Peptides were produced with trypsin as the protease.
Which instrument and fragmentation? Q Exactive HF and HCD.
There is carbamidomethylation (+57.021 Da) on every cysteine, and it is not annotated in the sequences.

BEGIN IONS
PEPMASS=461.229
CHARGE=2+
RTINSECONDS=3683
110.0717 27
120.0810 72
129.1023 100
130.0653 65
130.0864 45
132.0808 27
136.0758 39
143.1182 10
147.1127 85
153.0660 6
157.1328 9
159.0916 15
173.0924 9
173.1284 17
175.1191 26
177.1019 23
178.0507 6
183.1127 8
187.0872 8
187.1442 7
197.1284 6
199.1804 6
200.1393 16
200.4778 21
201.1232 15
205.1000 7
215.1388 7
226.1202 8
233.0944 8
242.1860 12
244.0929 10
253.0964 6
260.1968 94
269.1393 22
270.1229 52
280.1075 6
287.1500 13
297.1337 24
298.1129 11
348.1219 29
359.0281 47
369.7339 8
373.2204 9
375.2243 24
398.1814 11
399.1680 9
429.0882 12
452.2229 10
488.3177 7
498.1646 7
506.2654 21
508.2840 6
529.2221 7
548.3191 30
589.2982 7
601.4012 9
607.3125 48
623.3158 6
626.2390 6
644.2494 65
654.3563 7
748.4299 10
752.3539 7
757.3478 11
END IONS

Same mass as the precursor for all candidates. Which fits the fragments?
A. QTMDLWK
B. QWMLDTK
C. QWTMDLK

Choose C, QWTMDLK. Ion matches (b and y): 1 for A, 2 for B and 5 for C.

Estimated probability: 0.99
Annotation: y1 147.1127, y2 260.1968, y3 375.2243, y4 506.2654, y5 607.3125, y1-H2O 129.1023, y1-NH3 130.0864, y2-H2O 242.1860, y5-H2O 589.2982, b2-H2O 297.1337, b3-H2O 398.1814, b3-NH3 399.1680, b4-H2O 529.2221, b5-H2O 644.2494, a2 287.1500, precursor-H2O 2+ 452.2229, int(TMD) 348.1219, immonium W 159.0916